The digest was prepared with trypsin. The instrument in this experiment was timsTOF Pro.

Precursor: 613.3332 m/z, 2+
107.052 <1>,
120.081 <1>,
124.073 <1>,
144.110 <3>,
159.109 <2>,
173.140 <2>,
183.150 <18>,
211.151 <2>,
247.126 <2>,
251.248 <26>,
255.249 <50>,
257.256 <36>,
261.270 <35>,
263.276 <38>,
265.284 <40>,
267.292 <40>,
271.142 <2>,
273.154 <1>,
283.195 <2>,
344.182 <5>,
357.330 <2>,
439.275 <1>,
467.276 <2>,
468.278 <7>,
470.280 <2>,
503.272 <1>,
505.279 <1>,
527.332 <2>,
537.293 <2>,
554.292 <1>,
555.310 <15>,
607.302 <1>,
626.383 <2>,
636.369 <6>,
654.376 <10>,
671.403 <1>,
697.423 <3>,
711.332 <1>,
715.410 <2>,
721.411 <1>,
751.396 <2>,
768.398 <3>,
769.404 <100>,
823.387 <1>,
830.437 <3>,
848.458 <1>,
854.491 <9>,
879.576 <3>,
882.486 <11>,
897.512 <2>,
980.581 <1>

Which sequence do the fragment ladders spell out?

Precursor: m/z 613.3332; charge: 2+; neutral mass: 1224.652 Da.

b fragments, read from the N-terminus, starting with one proton (1.007):
b1 468.278: +467.271 = Y with the terminal +304.21
b2 555.310: +87.032 = S
b3 654.376: +99.066 = V
b4 769.404: +115.028 = D
b5 882.486: +113.082 = L/I
Step from the last b ion to MH+ less water: 325.16 = a gap, not read here

Putting the steps together: [TMTpro]-YSVDL{325.16}. This is not a full sequence. Leu and Ile weigh the same, so both are written L.

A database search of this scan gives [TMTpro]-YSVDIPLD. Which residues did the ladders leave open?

325.16 Da is PLD, whose residues add up to 325.164.
Total: 1224.656 Da calculated, 1224.652 Da from the precursor.

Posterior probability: 99%
Labelled peaks:
  247.126 y2+
  344.182 y3+
  468.278 b1+
  537.293 b2-H2O+
  555.310 b2+
  626.383 a3+
  636.369 b3-H2O+
  654.376 b3+
  751.396 b4-H2O+
  769.404 b4+
  854.491 a5+
  882.486 b5+